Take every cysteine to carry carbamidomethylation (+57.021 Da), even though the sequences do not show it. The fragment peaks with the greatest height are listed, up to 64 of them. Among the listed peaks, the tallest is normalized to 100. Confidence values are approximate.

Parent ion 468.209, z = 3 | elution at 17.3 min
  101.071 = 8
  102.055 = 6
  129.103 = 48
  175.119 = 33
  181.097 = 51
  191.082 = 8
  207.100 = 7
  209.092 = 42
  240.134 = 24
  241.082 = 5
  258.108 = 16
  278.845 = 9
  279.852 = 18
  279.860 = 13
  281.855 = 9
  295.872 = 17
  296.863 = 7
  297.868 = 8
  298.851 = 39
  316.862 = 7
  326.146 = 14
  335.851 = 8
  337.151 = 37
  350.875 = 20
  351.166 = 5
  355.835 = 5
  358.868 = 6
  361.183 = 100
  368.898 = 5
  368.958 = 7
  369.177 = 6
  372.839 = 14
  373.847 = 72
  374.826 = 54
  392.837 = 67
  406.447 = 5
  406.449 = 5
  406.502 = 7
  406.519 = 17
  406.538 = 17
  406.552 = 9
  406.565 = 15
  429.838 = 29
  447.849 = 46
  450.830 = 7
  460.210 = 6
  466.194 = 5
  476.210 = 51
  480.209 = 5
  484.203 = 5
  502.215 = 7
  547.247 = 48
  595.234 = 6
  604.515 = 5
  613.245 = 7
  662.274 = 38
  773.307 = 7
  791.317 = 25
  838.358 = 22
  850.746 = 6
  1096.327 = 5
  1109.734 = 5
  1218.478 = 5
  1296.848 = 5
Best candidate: EPQEKEDADGER
Assignment confidence: 0.99
Also possible: none in contention
Calculated mass: 1401.6008 Da
Intensity explained: 40%
Backbone bonds with an ion: 7 of 11
Organism: Homo sapiens
Measured neutral mass: 1401.605 Da
Fragment annotation:
  361.183 y3
  181.097 y3²⁺
  476.210 y4
  547.247 y5
  209.092 b2-H2O
  662.274 y6
  337.151 b3-H2O
  175.119 y1
  791.317 y7
  838.358 b7-H2O
  101.071 imm. Q
  502.215 int. EKED
  773.307 y7-H2O
  102.055 a1
  460.210 y8²⁺
  466.194 b4-H2O
  484.203 b4

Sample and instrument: The biological source of the sample is Homo sapiens. The study examines how two DNA damaging agents, etoposide and hydroxyurea, change the phosphorylation of the NF-kB subunit RelA and its binding partners over time in U2OS cells. HA-tagged RelA was immunoprecipitated from cells treated for 30, 60 or 120 min or from DMSO controls, in three biological replicates, and phosphopeptides were quantified label-free. Sample conditions: strain: U2OS expressing HA-RelA; material: HA-RelA immunoprecipitate from cell lysate; genotype: stable HA-RelA expression; extract: TiO2 phosphopeptide enrichment; medium: DMEM with 10% fetal bovine serum. The sample was digested using trypsin. Fragmentation: CID; instrument: Q Exactive HF.